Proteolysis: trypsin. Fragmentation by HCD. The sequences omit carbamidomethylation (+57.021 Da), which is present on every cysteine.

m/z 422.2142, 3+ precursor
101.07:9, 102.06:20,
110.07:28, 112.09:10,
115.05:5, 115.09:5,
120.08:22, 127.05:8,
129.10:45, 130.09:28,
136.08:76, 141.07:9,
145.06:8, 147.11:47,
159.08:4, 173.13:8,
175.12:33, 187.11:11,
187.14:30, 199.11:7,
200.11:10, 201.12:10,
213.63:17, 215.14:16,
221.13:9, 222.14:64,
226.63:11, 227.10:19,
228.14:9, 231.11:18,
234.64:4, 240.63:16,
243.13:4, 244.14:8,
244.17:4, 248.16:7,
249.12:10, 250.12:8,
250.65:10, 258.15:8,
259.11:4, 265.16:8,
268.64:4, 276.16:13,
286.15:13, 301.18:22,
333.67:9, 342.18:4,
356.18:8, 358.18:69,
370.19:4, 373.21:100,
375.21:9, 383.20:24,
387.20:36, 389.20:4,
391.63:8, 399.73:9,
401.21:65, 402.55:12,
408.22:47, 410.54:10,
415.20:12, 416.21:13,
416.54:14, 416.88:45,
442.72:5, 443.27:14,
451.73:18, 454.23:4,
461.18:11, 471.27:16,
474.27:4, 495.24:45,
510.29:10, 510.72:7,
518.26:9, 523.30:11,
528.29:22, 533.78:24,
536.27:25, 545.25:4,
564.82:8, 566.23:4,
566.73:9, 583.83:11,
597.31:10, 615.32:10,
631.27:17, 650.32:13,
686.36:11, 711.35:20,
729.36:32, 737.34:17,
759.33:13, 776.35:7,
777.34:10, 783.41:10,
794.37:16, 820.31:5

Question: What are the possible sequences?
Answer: SRNIGSNYPEK - secure, 99%

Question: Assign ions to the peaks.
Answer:
147.11 y1
276.16 y2
373.21 y3
187.11 y3^2
536.27 y4
268.64 y4^2
650.32 y5
737.34 y6
794.37 y7
454.23 y8^2
244.14 b2
358.18 b3
471.27 b4
528.29 b5
615.32 b6
729.36 b7
495.24 b9^2
129.10 y1-18
130.09 y1-17
258.15 y2-18
356.18 y3-17
518.26 y4-18
776.35 y7-18
777.34 y7-17
597.31 b6-18
711.35 b7-18
443.27 a4
416.21 precursor-18^3
416.54 precursor-17^3
102.06 imm(E)
112.09 imm(R-17)
136.08 imm(Y)

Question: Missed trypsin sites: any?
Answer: Number missed: 1, directly after R2.

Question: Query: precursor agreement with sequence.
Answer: m/z calculated: 422.2142. Resulting error: 0.0 ppm.

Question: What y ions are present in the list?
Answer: y1, y2, y3, y4, y5, y6, y7 and y8.